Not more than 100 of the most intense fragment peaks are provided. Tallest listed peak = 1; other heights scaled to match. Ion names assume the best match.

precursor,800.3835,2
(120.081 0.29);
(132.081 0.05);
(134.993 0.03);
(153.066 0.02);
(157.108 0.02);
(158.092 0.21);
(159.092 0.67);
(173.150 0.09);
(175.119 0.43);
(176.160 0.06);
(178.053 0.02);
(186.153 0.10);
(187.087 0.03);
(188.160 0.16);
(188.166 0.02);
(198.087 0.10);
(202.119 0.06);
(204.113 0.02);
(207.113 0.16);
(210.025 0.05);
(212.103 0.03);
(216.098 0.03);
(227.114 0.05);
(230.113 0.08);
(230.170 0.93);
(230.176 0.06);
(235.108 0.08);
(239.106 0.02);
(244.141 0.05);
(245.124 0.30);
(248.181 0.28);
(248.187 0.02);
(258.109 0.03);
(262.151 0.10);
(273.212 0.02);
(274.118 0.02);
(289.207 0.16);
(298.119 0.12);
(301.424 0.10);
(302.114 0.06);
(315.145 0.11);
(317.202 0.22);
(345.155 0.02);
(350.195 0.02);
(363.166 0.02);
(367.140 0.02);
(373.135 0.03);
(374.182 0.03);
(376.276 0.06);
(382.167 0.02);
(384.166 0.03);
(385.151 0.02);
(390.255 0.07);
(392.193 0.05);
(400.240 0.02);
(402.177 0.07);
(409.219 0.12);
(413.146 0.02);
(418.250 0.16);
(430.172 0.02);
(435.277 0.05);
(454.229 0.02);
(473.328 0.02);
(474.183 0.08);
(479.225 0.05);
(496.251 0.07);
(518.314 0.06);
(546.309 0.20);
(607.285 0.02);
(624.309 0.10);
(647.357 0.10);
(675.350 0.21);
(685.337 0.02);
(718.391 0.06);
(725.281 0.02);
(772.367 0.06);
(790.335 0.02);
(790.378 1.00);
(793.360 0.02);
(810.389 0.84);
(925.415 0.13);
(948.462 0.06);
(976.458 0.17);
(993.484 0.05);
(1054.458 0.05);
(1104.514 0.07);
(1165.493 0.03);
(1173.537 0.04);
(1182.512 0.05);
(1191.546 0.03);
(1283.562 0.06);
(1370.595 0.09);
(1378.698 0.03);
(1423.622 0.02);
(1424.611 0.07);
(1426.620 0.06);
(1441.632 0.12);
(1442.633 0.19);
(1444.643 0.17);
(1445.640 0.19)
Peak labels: 790.38 -> b5, 230.17 -> tag ion, 810.39 -> y6, 159.09 -> W immonium, 175.12 -> y1, 245.12 -> y2-17, 120.08 -> F immonium, 317.20 -> b1, 158.09 -> y1-17, 675.35 -> b4, 546.31 -> b3, 976.46 -> b6, 418.25 -> b2, 289.21 -> a1, 207.11 -> SF-28 internal, 925.42 -> y7, 409.22 -> y3, 315.15 -> WQ internal, 262.15 -> y2, 647.36 -> a4, 198.09 -> QS-18 internal, 624.31 -> y5, 230.11 -> TQ internal, 235.11 -> SF internal, 474.18 -> TQED internal, 1104.51 -> b7, 390.26 -> a2, 402.18 -> WQS internal, 496.25 -> y4, 302.11 -> DW internal, 518.31 -> a3, 1283.56 -> y10, 772.37 -> b5-18, 202.12 -> TQ-28 internal, 948.46 -> a6, 1054.46 -> y8, 244.14 -> y2-18, 1182.51 -> y9, 392.19 -> y3-17, 479.23 -> y4-17, 1173.54 -> b8-18, 1165.49 -> y9-17, 212.10 -> TQ-18 internal, 258.11 -> QE internal, 216.10 -> QS internal, 373.14 -> QED internal, 1191.55 -> b8, 384.17 -> WQS-18 internal, 400.24 -> b2-18, 274.12 -> DW-28 internal, 430.17 -> DWQ internal, 345.16 -> QSF-18 internal, 363.17 -> QSF internal, 607.29 -> y5-17, 157.11 -> y1-18, 793.36 -> y6-17
Assignment: [TMT6plex]-STQEDWQSFSR
Estimated probability: 99%
Chemical formula: C66[13C]4H103N18[15N]O24
Monoisotopic mass: 1598.7528 Da
Error: -0.2 ppm
Share of listed intensity explained: 75%
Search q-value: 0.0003
Observed mass: 1598.752 Da

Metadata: organism=Mus musculus. Conditions of this sample: run type: fraction series; material: hippocampus; time: 12 months of age; extract: RIPA-insoluble fraction (8 M urea, 2% SDS); tmt mix: wild type and N40K transgenic; fraction: 32. Proteins were cut into peptides with trypsin. Precursors were fragmented using HCD; instrument: Q Exactive HF.